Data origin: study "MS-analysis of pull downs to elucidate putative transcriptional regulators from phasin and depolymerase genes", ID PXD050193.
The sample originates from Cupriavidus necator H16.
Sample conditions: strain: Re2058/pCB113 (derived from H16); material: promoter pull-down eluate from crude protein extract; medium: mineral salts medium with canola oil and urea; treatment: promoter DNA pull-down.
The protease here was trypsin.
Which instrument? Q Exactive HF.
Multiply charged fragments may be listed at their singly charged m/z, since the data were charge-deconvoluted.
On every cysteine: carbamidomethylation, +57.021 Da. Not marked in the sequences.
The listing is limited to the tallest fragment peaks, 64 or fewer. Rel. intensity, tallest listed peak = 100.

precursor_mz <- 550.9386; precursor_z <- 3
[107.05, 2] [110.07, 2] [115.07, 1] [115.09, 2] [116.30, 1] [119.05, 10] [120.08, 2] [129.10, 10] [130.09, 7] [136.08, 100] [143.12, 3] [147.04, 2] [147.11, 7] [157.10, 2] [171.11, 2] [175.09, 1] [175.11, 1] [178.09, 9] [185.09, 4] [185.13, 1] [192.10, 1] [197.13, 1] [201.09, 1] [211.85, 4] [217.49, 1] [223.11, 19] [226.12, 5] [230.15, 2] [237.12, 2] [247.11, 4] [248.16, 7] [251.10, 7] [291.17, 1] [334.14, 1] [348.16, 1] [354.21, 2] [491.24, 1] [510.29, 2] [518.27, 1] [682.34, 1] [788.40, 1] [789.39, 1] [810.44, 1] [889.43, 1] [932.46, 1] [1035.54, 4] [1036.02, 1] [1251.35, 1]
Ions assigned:
129.10  y1-18
130.09  y1-17
136.08  immonium Y
147.11  y1
223.11  a2
226.12  int. PQ
230.15  y2-18
248.16  y2
251.10  b2
354.21  int. PQK
510.29  y4
518.27  y9^2
682.34  y6
810.44  y7
1035.54  y9
Best match: YSYTTPQKGDYVTK
Estimated confidence: almost certain
PTMs: none; Formula: C75H111N17O25; Theoretical neutral mass: 1649.7937 Da; Backbone bonds with an ion: 7 of 13; Source protein: Hypothetical membrane associated protein (H16_B2395, Q0JYJ7); Order not fixed by the main ion series: Y1-S2, Y3-T5, P6-Q7, G9-D10, Y11-V12